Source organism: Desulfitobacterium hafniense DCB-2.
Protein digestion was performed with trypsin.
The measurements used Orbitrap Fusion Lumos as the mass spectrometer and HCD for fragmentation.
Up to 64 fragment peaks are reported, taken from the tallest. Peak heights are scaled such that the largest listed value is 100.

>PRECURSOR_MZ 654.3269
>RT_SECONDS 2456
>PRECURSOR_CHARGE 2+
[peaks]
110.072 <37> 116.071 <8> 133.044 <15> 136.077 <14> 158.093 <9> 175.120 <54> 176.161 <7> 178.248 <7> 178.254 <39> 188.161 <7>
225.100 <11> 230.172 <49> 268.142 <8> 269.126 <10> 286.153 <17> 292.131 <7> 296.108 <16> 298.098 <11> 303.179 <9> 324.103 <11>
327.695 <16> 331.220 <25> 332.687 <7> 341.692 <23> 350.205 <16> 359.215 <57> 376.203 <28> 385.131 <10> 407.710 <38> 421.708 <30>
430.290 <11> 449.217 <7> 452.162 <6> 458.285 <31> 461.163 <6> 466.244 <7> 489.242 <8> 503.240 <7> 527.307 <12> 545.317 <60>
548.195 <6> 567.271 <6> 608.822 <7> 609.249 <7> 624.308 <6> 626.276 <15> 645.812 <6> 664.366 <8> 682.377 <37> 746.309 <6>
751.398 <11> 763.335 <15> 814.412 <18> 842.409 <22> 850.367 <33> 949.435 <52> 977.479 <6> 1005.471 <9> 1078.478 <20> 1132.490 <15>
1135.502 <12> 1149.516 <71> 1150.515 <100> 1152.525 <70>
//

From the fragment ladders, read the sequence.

With m/z 654.3269 and charge 2+, the precursor has a neutral mass of 1306.639 Da.

The y series is read from the C-terminus and starts from water plus a proton (19.018):
y1 175.120: +156.102 = R
y2 303.179: +128.059 = Q
y3 466.244: +163.065 = Y
y4 626.276: +160.032 = C(+57.02)
y5 763.335: +137.059 = H
y6 850.367: +87.032 = S
y7 949.435: +99.068 = V
Delta (MH+ - last y): 358.21 = E with the terminal +229.16

From the N-terminus, the b series, with one proton (1.007) as its origin:
b1 359.215: +358.208 = E with the terminal +229.16
b2 458.285: +99.070 = V
b3 545.317: +87.032 = S
b4 682.377: +137.060 = H
b5 842.409: +160.032 = C(+57.02)
b6 1005.471: +163.062 = Y
Whole peptide (MH+, less water) minus the last b ion: 284.16 = a mass that would fit Q + R

The matched peptide is [TMT6plex]-EVSHC[Carbamidomethyl]YQR, calculated mass 1306.629 Da.

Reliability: almost certain
Fragment matches:
545.317 b3
359.215 b1
175.120 y1
949.435 y7
230.172 whole tag
110.072 imm H
682.377 b4
850.367 y6
458.285 b2
421.708 b5++
331.220 a1
341.692 b4++
842.409 b5
814.412 a5
286.153 y2-NH3
296.108 int C[Carbamidomethyl]Y-CO
133.044 imm C(cam)
626.276 y4
763.335 y5
136.077 imm Y
527.307 b3-H2O
225.100 int SH
430.290 a2
298.098 int HC[Carbamidomethyl]
324.103 int C[Carbamidomethyl]Y
385.131 int SHC[Carbamidomethyl]
158.093 y1-NH3
303.179 y2
1005.471 b6
664.366 b4-H2O
292.131 int YQ
449.217 y3-NH3
609.249 y4-NH3
332.687 b4-H2O++
503.240 b6++
466.244 y3
977.479 a6
452.162 int C[Carbamidomethyl]YQ
548.195 int SHC[Carbamidomethyl]Y
746.309 y5-NH3
567.271 b7++
645.812 p-NH3++
461.163 int HC[Carbamidomethyl]Y